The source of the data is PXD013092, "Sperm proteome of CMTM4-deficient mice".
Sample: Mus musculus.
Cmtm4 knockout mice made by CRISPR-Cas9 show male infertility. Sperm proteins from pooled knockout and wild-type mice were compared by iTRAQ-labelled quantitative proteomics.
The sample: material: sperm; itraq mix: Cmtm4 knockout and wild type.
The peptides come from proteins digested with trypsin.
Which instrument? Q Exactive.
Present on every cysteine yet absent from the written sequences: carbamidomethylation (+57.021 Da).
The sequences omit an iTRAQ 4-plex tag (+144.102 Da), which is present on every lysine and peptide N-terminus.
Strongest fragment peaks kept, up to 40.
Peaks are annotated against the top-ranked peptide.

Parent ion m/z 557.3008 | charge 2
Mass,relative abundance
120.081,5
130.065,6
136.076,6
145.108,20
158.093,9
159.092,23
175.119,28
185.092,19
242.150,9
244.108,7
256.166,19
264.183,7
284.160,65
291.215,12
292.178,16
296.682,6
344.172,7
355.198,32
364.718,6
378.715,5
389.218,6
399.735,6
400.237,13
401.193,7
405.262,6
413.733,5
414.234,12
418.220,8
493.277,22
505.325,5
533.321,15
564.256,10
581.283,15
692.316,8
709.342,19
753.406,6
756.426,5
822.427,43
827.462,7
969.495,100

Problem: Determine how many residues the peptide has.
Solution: Its length is 7 residues.

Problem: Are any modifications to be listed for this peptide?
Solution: No, none.

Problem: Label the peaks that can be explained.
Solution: imm(F) 120.08, imm(Y) 136.08, tag ion 145.11, y1-NH3 158.09, imm(W) 159.09, y1 175.12, a1 264.18, b1 292.18, y2-NH3 344.17, y3-NH3 401.19, b2 405.26, y3 418.22, a3 505.33, b3 533.32, y4-NH3 564.26, y4 581.28, y5-NH3 692.32, y5 709.34, b5 753.41, y6 822.43

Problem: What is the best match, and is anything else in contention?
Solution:
  FLQYGWR - 99%

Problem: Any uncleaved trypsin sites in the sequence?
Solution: None were missed.

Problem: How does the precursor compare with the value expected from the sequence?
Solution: The theoretical m/z is 557.3017, which gives an error of -1.7 ppm.